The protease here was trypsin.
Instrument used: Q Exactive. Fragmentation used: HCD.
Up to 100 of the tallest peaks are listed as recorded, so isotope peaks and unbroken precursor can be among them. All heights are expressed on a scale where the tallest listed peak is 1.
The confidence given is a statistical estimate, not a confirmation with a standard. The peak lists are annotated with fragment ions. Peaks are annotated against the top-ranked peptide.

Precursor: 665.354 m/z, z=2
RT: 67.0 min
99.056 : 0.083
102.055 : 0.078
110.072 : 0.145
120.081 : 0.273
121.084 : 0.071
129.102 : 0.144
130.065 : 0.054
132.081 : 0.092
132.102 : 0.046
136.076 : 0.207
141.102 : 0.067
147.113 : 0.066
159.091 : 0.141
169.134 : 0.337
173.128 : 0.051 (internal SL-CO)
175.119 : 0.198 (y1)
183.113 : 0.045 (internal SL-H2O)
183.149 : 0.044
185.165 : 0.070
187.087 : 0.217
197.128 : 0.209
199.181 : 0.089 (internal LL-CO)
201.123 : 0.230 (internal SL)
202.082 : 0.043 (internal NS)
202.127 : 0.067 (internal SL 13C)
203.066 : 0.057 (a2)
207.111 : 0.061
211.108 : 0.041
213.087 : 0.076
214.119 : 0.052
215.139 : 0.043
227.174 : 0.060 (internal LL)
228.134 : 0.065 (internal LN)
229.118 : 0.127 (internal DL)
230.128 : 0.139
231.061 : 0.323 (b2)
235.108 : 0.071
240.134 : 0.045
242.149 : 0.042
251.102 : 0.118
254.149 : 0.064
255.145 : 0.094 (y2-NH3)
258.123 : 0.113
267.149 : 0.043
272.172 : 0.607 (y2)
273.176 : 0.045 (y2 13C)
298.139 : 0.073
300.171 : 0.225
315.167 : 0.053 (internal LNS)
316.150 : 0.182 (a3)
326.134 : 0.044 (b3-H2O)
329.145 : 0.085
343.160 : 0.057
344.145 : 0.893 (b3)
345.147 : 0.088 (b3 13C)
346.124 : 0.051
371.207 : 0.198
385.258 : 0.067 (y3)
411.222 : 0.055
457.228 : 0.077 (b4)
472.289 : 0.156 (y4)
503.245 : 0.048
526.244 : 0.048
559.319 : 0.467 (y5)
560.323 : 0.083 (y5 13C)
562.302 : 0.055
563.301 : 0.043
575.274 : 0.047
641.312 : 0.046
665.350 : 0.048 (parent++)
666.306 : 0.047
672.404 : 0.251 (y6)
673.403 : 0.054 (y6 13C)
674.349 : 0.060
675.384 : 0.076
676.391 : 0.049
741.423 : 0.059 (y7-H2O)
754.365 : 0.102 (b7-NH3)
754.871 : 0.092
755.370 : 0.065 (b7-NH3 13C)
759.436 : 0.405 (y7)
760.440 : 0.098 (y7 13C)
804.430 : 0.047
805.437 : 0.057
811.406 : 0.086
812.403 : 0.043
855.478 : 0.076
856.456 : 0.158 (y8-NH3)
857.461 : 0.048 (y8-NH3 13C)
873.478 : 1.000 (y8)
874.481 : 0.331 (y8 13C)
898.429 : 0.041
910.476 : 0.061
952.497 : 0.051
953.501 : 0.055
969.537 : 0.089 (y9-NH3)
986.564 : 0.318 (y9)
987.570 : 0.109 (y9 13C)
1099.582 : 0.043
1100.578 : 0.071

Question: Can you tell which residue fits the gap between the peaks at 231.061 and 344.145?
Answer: Gap of 113.084 observed, consistent with residue mass 113.084 for leucine or isoleucine (L/I).

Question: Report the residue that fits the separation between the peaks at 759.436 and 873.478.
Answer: Measured gap 114.042 versus residue mass 114.043: a match to asparagine (N).

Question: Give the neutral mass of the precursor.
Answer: Subtract 1.00728 from the m/z and multiply the result by 2: 1328.693 Da.

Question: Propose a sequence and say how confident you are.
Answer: DDLLNSLSSIPR [very strong, 99%]

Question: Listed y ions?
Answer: y1, y2, y3, y4, y5, y6, y7, y8 and y9.

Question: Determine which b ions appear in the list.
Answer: b2, b3 and b4.

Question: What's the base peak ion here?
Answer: m/z 873.478 is due to y8, that is, the last 8 residues (NSLSSIPR), charge 1+.

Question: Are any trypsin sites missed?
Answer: Count: 0.